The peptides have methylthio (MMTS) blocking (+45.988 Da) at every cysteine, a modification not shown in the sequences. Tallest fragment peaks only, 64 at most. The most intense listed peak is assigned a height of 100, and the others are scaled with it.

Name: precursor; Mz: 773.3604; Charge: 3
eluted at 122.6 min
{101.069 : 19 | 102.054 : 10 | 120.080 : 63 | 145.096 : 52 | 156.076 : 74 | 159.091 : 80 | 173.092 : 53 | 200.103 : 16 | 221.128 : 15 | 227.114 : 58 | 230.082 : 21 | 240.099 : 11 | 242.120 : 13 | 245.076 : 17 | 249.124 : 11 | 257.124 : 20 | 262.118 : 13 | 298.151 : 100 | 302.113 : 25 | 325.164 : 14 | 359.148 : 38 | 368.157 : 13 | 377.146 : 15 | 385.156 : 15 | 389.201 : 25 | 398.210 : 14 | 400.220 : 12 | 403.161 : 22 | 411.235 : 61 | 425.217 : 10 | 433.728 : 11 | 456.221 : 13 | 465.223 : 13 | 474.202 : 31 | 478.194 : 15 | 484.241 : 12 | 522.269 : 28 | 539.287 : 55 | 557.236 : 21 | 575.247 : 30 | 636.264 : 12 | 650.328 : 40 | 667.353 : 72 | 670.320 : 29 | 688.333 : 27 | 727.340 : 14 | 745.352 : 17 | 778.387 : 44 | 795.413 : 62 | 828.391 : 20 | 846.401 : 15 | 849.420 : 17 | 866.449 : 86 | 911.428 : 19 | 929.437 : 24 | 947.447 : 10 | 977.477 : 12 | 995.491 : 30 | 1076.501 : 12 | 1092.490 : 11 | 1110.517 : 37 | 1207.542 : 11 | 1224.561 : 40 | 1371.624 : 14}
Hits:
  TAWDTLGTTFNDEAQQQLAAH - very strong, 99%
Theoretical neutral mass: 2317.0611 Da
Explained intensity: 84%
Backbone bonds with an ion: 17 of 20
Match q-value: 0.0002
Neutral mass: 2317.059 Da
Order not shown by the fragments: T1-A2, W3-D4
Matched peaks: 101.069 is imm. Q, 102.054 is imm. E, 120.080 is imm. F, 145.096 is a2, 156.076 is y1, 159.091 is imm. W, 173.092 is b2, 200.103 is int. AQ, 221.128 is int. TF-CO, 227.114 is y2, 245.076 is int. DE, 249.124 is int. TF, 257.124 is int. QQ, 262.118 is int. FN, 298.151 is y3, 302.113 is int. WD, 377.146 is int. FND, 398.210 is y7²⁺, 403.161 is int. WDT, 411.235 is y4, 425.217 is y8-NH3²⁺, 433.728 is y8²⁺, 456.221 is int. AQQQ, 474.202 is b4, 478.194 is int. TFND, 522.269 is y5-NH3, 557.236 is b5-H2O, 575.247 is b5, 650.328 is y6-NH3, 667.353 is y6, 670.320 is b6-H2O, 688.333 is b6, 727.340 is b7-H2O, 745.352 is b7, 778.387 is y7-NH3, 795.413 is y7, 828.391 is b8-H2O, 846.401 is b8, 849.420 is y8-NH3, 866.449 is y8, 929.437 is b9-H2O, 947.447 is b9, 977.477 is y9-H2O, 995.491 is y9, 1076.501 is b10-H2O, 1110.517 is y10, 1207.542 is y11-NH3, 1224.561 is y11, 1371.624 is y12

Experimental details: Biological source: Heligmosomoides polygyrus bakeri. Proteolysis was carried out with trypsin. Measured on LTQ Orbitrap Elite.